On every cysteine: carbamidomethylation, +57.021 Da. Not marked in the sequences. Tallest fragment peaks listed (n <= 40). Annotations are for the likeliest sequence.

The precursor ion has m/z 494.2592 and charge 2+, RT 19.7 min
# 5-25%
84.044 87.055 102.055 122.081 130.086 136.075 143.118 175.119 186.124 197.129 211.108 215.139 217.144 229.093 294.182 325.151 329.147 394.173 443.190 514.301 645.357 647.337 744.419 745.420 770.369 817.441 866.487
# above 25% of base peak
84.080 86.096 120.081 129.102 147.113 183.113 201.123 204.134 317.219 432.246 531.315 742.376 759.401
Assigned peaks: y1+ +K = 147.11; y2+ +G = 204.13; y3+ +L = 317.22; y4+ +D = 432.25; y5+ +V = 531.32; y6+ +N = 645.36; y7+ +N = 759.40; y1-H2O+ = 129.10; y1-NH3+ = 130.09; y2-H2O+ = 186.12; y7-NH3+ = 742.38; b2-H2O+ = 211.11; b3-H2O+ = 325.15; a1+ = 102.06; a2+ = 201.12; internal NN = 229.09; internal NVD = 329.15; internal NNVD = 443.19; imm E-H2O = 84.04; imm K-NH3 = 84.08; imm L/I = 86.10; imm N = 87.06
Putative peptide: EVNNVDLGK
Probability correct: 0.99
Also possible: n/a
Formula: C41H70N12O16
Calculated mass: 986.5033 Da
Precursor mass error: +0.6 ppm
Bonds covered: 7 of 8
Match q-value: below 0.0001
Protein's organism: Pisum sativum
Measured neutral mass: 986.504 Da

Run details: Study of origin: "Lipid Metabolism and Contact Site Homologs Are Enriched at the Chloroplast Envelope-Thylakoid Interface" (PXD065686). Sample: Lathyrus oleraceus. Conditions of this sample: material: chloroplast membrane fraction; extract: sucrose gradient membrane fraction, in-gel tryptic digest. The proteins had been digested by trypsin. MS used: Orbitrap Eclipse.